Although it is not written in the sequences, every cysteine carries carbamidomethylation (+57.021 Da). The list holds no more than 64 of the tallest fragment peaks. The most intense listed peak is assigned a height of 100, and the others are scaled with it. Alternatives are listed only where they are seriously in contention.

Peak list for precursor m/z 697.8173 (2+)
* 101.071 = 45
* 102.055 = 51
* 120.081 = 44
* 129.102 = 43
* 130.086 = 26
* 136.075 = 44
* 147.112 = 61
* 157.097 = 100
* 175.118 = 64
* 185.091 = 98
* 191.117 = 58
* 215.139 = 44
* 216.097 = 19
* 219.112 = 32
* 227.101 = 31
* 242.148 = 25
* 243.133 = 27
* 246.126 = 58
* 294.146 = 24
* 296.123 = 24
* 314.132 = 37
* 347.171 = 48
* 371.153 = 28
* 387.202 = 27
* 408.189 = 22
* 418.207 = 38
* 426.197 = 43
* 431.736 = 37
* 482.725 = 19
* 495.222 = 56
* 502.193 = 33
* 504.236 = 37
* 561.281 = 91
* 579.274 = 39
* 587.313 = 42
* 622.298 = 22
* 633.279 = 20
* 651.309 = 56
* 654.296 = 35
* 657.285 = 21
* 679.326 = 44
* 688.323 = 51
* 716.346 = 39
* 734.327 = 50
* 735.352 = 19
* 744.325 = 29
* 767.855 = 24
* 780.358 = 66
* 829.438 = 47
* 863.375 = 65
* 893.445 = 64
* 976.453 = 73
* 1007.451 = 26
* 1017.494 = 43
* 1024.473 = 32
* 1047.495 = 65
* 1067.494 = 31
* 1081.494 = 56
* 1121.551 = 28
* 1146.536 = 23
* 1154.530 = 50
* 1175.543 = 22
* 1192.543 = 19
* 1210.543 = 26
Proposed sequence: SPEGMLEGVSNM[+15.9949]K, probability 0.99
Chemical formula: C56H95N15O22S2; Mass error: -1.2 ppm; Measured neutral mass: 1393.620 Da; Stretches of unproven order: G8-V9
Interpreted peaks:
* 101.071 = 45 (n/a)
* 102.055 = 51 (imm. E)
* 120.081 = 44 (n/a)
* 129.102 = 43 (y1-H2O)
* 130.086 = 26 (y1-NH3)
* 136.075 = 44 (n/a)
* 147.112 = 61 (y1)
* 157.097 = 100 (a2)
* 175.118 = 64 (n/a)
* 185.091 = 98 (b2)
* 191.117 = 58 (n/a)
* 215.139 = 44 (n/a)
* 216.097 = 19 (n/a)
* 219.112 = 32 (n/a)
* 227.101 = 31 (n/a)
* 242.148 = 25 (n/a)
* 243.133 = 27 (n/a)
* 246.126 = 58 (n/a)
* 294.146 = 24 (y2)
* 296.123 = 24 (b3-H2O)
* 314.132 = 37 (b3)
* 347.171 = 48 (n/a)
* 371.153 = 28 (b4)
* 387.202 = 27 (n/a)
* 408.189 = 22 (y3)
* 418.207 = 38 (n/a)
* 426.197 = 43 (n/a)
* 431.736 = 37 (n/a)
* 482.725 = 19 (n/a)
* 495.222 = 56 (y4)
* 502.193 = 33 (b5)
* 504.236 = 37 (n/a)
* 561.281 = 91 (n/a)
* 579.274 = 39 (n/a)
* 587.313 = 42 (y6-CH4SO)
* 622.298 = 22 (y12-CH4SO^2+)
* 633.279 = 20 (n/a)
* 651.309 = 56 (y6)
* 654.296 = 35 (y12^2+)
* 657.285 = 21 (PEGMLE internal)
* 679.326 = 44 (n/a)
* 688.323 = 51 (n/a)
* 716.346 = 39 (n/a)
* 734.327 = 50 (n/a)
* 735.352 = 19 (n/a)
* 744.325 = 29 (b7)
* 767.855 = 24 (n/a)
* 780.358 = 66 (y7)
* 829.438 = 47 (y8-CH4SO)
* 863.375 = 65 (n/a)
* 893.445 = 64 (y8)
* 976.453 = 73 (n/a)
* 1007.451 = 26 (y9-NH3)
* 1017.494 = 43 (y10-CH4SO)
* 1024.473 = 32 (y9)
* 1047.495 = 65 (n/a)
* 1067.494 = 31 (n/a)
* 1081.494 = 56 (y10)
* 1121.551 = 28 (n/a)
* 1146.536 = 23 (y11-CH4SO)
* 1154.530 = 50 (n/a)
* 1175.543 = 22 (n/a)
* 1192.543 = 19 (n/a)
* 1210.543 = 26 (y11)
Likely also present: AFQALETEAEER, 2+, precursor 697.33. Ions: y1 175.12, b2 219.11, b3 347.17, b4 418.21, y4 504.24, y5 633.28, y6 734.33, y7 863.38, y8 976.45, y9 1047.50, y10 1175.54

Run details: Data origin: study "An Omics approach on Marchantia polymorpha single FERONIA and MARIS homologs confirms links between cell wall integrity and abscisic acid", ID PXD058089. The sample under study is from Marchantia polymorpha. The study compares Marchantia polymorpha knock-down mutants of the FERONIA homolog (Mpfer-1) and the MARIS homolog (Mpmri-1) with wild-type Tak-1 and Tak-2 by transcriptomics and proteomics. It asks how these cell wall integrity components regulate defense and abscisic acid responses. Conditions of this sample: run type: fraction series; material: thallus with rhizoids; pooled conditions: Tak-1, Tak-2, Mpfer-1, Mpmri-1; extract: strong cation exchange fractionation; fraction: SCX fraction 5. The sample was digested using trypsin. The instrument was Q Exactive Plus, and the fragmentation method was HCD.